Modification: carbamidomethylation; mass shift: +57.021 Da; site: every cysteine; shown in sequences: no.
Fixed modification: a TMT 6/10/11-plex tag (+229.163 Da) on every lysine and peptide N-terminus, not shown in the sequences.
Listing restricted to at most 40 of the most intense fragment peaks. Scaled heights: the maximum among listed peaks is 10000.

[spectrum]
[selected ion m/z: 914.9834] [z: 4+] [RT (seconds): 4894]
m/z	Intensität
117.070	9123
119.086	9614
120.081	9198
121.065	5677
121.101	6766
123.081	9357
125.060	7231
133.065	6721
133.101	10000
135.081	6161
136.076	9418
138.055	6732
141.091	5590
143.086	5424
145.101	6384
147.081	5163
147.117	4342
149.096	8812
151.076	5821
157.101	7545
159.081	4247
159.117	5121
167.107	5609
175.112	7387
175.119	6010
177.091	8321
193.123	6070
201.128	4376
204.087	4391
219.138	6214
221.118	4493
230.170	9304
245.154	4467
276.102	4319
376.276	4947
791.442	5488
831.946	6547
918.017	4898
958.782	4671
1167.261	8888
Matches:
1. DVDEAYMNKVELESRLEGLTDEINFLR | toss-up
Peaks accounted for:
* 120.081 = imm F
* 136.076 = imm Y
* 175.119 = y1
* 230.170 = intact tag
* 791.442 = y6
* 831.946 = y14++

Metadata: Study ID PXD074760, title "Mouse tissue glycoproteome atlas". This sample is of Mus musculus origin. Experimental condition: strain: C57BL/6N; material: small intestine; extract: glycopeptide enriched (ZIC-HILIC); sex: 5 male and 5 female mice plus pooled reference in one TMT set. Enzymatic digestion was performed using trypsin. Acquisition details: instrument Orbitrap Exploris 240, fragmentation HCD.